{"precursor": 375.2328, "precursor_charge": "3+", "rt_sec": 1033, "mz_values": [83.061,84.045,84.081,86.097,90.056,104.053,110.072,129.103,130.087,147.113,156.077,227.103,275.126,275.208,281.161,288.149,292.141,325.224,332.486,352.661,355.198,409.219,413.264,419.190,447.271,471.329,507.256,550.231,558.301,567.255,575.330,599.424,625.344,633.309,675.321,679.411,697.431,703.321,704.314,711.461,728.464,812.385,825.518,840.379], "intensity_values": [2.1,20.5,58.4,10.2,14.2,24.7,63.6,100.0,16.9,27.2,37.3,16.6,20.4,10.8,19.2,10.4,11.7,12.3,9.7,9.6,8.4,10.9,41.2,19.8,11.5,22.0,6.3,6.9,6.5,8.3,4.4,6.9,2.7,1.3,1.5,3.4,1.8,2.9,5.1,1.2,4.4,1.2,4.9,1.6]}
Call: QAVPEKPVKK (confidence 99%)
Monoisotopic mass: 1122.6761 Da; Source protein: Activated RNA polymerase II transcriptional coactivator p15 (Sub1, P11031); Measured neutral mass: 1122.677 Da; Residues the ladder does not order: Q1-V3, P7-V8
Marked peaks:
m/z 147.113: y1 +K
m/z 275.208: y2 +K
m/z 471.329: y4 +PV
m/z 599.424: y5 +K
m/z 728.464: y6 +E
m/z 825.518: y7 +P
m/z 413.264: y7²⁺
m/z 129.103: y1-H2O
m/z 130.087: y1-NH3
m/z 281.161: b3-H2O
m/z 507.256: b5-H2O
m/z 325.224: int KPV
m/z 355.198: int PEK
m/z 679.411: int PEKPVK
m/z 84.045: imm(E-H2O)
m/z 84.081: imm(K-NH3)
Probably mixed in: RMMMQSGRK, 3+, precursor 375.52. Ions: b2 288.149, b3 419.190, y4 447.271, b4 550.231, y5 575.330

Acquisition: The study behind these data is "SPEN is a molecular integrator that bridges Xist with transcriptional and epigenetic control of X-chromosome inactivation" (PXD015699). Organism(s): Mus musculus. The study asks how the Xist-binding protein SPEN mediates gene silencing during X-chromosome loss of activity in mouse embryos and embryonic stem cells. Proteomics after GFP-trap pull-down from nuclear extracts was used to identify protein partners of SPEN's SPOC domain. Recorded for this sample: material: nuclear extract; extract: GFP-trap immunoprecipitate. Enzyme: trypsin. Note that the data were acquired on Q Exactive HF-X with HCD fragmentation.